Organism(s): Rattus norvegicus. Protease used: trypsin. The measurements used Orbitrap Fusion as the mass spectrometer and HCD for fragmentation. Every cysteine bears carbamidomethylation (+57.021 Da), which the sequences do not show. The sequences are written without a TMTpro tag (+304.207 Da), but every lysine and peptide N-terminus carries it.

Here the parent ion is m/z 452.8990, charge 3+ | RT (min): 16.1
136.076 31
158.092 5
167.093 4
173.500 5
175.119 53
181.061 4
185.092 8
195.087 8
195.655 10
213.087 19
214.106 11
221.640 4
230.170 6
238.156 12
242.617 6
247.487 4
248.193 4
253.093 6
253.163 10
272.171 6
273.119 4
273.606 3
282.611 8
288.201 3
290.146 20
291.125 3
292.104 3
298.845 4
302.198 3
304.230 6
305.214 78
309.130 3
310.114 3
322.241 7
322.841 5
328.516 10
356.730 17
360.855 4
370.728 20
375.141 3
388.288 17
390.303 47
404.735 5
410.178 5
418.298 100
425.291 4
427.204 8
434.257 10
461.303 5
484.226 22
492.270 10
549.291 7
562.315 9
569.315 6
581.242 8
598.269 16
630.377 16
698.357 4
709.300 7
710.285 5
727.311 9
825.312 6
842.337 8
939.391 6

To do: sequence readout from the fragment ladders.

The precursor at m/z 452.8990 with charge 3+ has a neutral mass of 1355.675 Da.

y ions: C-terminus first, starting mass water plus a proton (19.018):
y1 175.119: +156.101 = R
y2 290.146: +115.027 = D
y3 427.204: +137.058 = H
y4 484.226: +57.022 = G
y5 598.269: +114.043 = N
y6 727.311: +129.042 = E
y7 842.337: +115.026 = D
y8 939.391: +97.054 = P
Taking the last y ion from MH+ leaves 417.29 = L/I with the terminal +304.21

Reading the b ions from the N-terminus, with a proton (1.007) as the start:
b1 418.298: +417.291 = L/I with the terminal +304.21
b3 630.377: +212.079 = possibly D + P

The match is the peptide IPDENGHDR. Its calculated mass is 1355.675 Da. The mass differences alone cannot distinguish L from I.

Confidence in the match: 99%
Ions assigned:
158.092 → y1-NH3
167.093 → int(GH-CO)
175.119 → y1
185.092 → int(PD-CO)
195.087 → int(GH)
213.087 → int(PD)
214.106 → y3++
242.617 → y4++
253.093 → int(HD)
273.119 → y2-NH3
290.146 → y2
291.125 → y5-NH3++
305.214 → whole tag
309.130 → int(NGH)
310.114 → int(GHD)
390.303 → a1
410.178 → y3-NH3
418.298 → b1
427.204 → y3
484.226 → y4
581.242 → y5-NH3
598.269 → y5
630.377 → b3
709.300 → y6-H2O
710.285 → y6-NH3
727.311 → y6
825.312 → y7-NH3
842.337 → y7
939.391 → y8